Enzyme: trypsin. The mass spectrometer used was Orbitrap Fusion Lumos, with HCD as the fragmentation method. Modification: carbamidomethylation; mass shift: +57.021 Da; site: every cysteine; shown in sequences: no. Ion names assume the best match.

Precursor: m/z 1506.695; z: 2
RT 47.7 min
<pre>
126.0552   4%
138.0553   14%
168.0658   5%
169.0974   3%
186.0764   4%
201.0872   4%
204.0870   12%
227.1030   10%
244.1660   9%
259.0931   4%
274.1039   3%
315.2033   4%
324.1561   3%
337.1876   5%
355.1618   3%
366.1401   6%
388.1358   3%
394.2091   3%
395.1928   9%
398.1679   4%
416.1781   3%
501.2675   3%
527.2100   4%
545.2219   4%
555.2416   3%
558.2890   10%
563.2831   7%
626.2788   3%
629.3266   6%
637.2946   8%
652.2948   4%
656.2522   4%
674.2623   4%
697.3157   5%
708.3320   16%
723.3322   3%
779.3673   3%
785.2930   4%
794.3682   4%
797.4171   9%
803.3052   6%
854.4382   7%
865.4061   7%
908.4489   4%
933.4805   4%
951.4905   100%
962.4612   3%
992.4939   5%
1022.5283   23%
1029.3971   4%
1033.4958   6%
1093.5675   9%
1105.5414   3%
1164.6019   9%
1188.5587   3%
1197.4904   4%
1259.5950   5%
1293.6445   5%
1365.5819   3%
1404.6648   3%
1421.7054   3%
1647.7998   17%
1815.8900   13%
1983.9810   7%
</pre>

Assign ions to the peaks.
951.49	y11
1022.53	y12
1647.80	y18
1815.89	y20
558.29	y6
227.10	internal Q[+0.9840]P
244.17	y2
797.42	y9
1093.57	y13
1164.60	y14
395.19	internal PEPA
1983.98	y22
854.44	y10
563.28	internal PEPAPA
803.31	b8
629.33	y7
992.49	y22^2
337.19	internal PAPA
1293.64	y15
785.29	b8-18
674.26	b7
908.45	y20^2
527.21	b6-18
315.20	y3
1197.49	b12
259.09	internal EE
656.25	b7-18
201.09	internal AE
545.22	b6
933.48	y11-18
1029.40	b10
398.17	b5-18
652.29	internal PAPEQE
626.28	internal PEQEAA
169.10	internal PA
355.16	internal PEQ
501.27	y5
1105.54	y24^2
324.16	internal PEP
1421.71	y16
274.10	b3
1365.58	b14
555.24	internal PEQEA
416.18	b5
394.21	internal PGPAA
388.14	internal EEQ[+0.9840]

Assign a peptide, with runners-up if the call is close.
SEGAAEEQ[+0.9840]PEPAPAPEQEAAAPGPAAGGEAPK
Confidence: 0.99

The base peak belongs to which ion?
The ion at m/z 951.4905 is y11, corresponding to the last 11 residues (PGPAAGGEAPK), charge 1+.

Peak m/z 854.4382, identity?
The signal at m/z 854.4382 corresponds to y10, namely the last 10 residues (GPAAGGEAPK), charge 1+.

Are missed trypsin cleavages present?
No.